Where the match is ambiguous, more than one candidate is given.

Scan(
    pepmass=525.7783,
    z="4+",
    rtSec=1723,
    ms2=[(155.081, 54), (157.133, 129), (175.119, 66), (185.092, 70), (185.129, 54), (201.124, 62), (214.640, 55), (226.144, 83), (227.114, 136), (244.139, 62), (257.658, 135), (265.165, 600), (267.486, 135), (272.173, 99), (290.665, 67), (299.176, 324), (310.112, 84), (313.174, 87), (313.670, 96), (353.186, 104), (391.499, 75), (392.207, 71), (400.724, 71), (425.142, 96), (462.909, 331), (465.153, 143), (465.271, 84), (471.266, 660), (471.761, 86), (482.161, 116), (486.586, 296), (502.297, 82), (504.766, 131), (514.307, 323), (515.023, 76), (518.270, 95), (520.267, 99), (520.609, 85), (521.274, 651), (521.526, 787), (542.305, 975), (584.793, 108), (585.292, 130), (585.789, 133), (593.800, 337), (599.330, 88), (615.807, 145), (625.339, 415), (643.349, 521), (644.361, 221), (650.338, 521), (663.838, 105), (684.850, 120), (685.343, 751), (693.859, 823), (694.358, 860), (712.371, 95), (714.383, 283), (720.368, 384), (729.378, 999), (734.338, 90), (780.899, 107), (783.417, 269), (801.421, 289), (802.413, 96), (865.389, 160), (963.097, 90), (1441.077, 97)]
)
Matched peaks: 175.119 (y1 +R) | 272.173 (y2 +P) | 214.640 (y3++ +R) | 400.724 (y6++ +RSE) | 267.486 (y6+++) | 353.186 (y8+++ +QE) | 593.800 (y9++ +E) | 650.338 (y10++ +L) | 693.859 (y11++ +S) | 462.909 (y11+++) | 729.378 (y12++ +A) | 486.586 (y12+++) | 520.267 (y13+++ +T) | 244.139 (b2 +SR) | 471.266 (b4 +LN) | 542.305 (b5 +A) | 643.349 (b6 +T) | 714.383 (b7 +A) | 801.421 (b8 +S) | 584.793 (y9-H2O++) | 585.292 (y9-NH3++) | 684.850 (y11-H2O++) | 685.343 (y11-NH3++) | 227.114 (b2-NH3) | 625.339 (b6-H2O) | 313.174 (b6-H2O++) | 313.670 (b6-NH3++) | 783.417 (b8-H2O) | 392.207 (b8-H2O++) | 720.368 (b13-NH3++) | 514.307 (a5) | 521.274 (precursor-H2O++++) | 521.526 (precursor-NH3++++) | 201.124 (internal SL) | 585.789 (y9-NH3++ 13C) | 694.358 (y11++ 13C)
Candidate peptides:
1. SRLNATASLEQERSERPR, secure
Monoisotopic mass: 2099.0832 Da
Precursor error: +0.4 ppm
Intensity explained: 75%
Bond coverage: 12 of 17
Taxon: Homo sapiens
Neutral mass: 2099.084 Da

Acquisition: The sample was obtained from Homo sapiens. Experimental condition: strain: U2OS; extract: His10-SUMO-2 conjugate purification (denaturing). Proteins were proteolysed with trypsin. Precursors were fragmented using HCD.